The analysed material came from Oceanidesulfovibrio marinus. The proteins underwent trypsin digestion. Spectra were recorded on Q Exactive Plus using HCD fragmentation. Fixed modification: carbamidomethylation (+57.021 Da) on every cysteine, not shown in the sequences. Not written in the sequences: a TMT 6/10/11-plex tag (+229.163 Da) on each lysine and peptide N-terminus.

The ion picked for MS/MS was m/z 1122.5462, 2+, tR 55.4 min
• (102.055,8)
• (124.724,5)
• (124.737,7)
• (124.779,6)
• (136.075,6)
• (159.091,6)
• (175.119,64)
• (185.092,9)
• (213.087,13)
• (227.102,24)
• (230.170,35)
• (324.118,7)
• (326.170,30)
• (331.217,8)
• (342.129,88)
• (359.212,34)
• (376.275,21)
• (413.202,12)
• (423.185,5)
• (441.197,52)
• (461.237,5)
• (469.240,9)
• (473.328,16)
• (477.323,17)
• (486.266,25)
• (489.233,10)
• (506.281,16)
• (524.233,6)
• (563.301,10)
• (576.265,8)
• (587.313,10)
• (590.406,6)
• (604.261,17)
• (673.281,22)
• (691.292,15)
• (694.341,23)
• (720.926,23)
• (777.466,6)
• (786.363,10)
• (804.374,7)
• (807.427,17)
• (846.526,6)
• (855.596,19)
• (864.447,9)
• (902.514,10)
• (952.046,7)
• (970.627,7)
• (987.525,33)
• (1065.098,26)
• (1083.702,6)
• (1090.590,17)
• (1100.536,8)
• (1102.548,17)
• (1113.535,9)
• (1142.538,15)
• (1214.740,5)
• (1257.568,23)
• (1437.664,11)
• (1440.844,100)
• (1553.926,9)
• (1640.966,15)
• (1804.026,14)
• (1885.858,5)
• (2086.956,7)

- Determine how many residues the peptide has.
  Number of residues: 17.

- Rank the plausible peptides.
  {"EFGMLGYDDWTLTPVDR": "almost certain"}

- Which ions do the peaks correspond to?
  175.119: y1; 486.266: y4; 587.313: y5; 987.525: y8; 1102.548: y9; 1437.664: y12; 359.212: b1; 506.281: b2; 563.301: b3; 694.341: b4; 807.427: b5; 864.447: b6; 1142.538: b8; 1257.568: b9; 469.240: y4-NH3; 331.217: a1; 1113.535: p-H2O++; 413.202: int TPVD; 102.055: immonium E; 136.075: immonium Y; 159.091: immonium W; 230.170: intact tag

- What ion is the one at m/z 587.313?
  That peak, m/z 587.313, is y5: the last 5 residues (TPVDR), charge 1+.